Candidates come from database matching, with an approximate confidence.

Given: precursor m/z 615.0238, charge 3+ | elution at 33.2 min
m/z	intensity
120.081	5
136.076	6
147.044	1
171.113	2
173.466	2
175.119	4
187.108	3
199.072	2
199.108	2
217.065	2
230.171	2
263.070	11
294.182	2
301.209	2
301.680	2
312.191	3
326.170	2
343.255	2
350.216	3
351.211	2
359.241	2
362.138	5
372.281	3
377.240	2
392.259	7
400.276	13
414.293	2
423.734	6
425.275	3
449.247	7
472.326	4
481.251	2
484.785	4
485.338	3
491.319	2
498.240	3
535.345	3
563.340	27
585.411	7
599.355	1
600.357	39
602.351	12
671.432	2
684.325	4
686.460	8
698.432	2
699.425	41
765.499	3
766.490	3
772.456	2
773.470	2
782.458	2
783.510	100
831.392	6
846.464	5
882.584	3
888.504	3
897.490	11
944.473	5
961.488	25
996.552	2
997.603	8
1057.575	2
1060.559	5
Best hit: (tmt)-LAADVM(ox)DVPTLIIAR
Match confidence: high
PTMs: a TMT 6/10/11-plex tag on the N-terminus and oxidation on M6
Monoisotopic mass: 1842.0488 Da
Error: +0.4 ppm
Intensity explained: 69%
Bond coverage: 12 of 14
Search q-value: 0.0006
Organism: Chlamydomonas reinhardtii
Measured neutral mass: 1842.050 Da
Order taken from the database: A3-D4, I13-A14
Assigned peaks: y1 +R 175.12; y3 +IA 359.24; y4 +I 472.33; y5 +L 585.41; y6 +T 686.46; y7 +P 783.51; y7^2+ 392.26; y8 +V 882.58; y9 +D 997.60; b1 +(tmt)-L 343.26; b2 +A 414.29; b4 +AD 600.36; b5 +V 699.43; b6 +M(ox) 846.46; b7 +D 961.49; b8 +V 1060.56; y7-18 765.50; y7-17 766.49; b6-64 782.46; b7-64 897.49; b8-64 996.55; a5 671.43; PT-28 internal 171.11; PT internal 199.11; M(ox)D internal 263.07; PTL-18 internal 294.18; PTL internal 312.19; DVM(ox) internal 362.14; PTLI internal 425.28; intact tag 230.17

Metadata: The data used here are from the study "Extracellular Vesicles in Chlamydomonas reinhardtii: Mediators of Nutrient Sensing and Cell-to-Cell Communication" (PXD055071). Organism: Chlamydomonas reinhardtii. Conditions of this sample: material: extracellular vesicles from culture medium. The protease used was trypsin. Fragmentation was carried out by HCD, with Orbitrap Fusion as the instrument.